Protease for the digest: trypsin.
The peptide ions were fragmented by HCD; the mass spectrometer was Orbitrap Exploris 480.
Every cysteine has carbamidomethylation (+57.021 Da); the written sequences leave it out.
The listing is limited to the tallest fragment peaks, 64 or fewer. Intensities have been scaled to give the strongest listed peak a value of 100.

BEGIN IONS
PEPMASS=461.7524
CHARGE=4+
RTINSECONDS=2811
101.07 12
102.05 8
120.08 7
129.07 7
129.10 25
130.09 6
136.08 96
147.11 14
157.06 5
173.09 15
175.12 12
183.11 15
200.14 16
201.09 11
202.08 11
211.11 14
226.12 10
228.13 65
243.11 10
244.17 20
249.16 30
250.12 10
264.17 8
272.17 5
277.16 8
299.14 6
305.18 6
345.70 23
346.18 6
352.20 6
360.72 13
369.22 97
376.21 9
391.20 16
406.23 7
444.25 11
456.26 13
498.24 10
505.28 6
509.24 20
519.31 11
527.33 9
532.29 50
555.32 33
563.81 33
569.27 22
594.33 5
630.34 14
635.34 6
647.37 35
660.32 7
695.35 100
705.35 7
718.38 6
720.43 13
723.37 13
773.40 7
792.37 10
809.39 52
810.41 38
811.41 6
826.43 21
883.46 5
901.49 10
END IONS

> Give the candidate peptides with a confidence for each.
AIRDVYPQKISEAEPK (prob. 99%)

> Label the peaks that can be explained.
imm(Q) = 101.07; imm(E) = 102.05; y1-H2O = 129.10; y1-NH3 = 130.09; imm(Y) = 136.08; y1 = 147.11; y2 = 244.17; y10^3 = 376.21; y4 = 444.25; b4 = 456.26; a5 = 527.33; b5 = 555.32; y10^2 = 563.81; y6 = 660.32; b6 = 718.38; y7 = 773.40; y8 = 901.49
Looks chimeric with: INYYPPR, charge 2, m/z 461.74; its peaks: y1 = 175.12; b2 = 228.13; y2 = 272.17; y3 = 369.22; b3 = 391.20; y4 = 532.29; y5 = 695.35; y6 = 809.39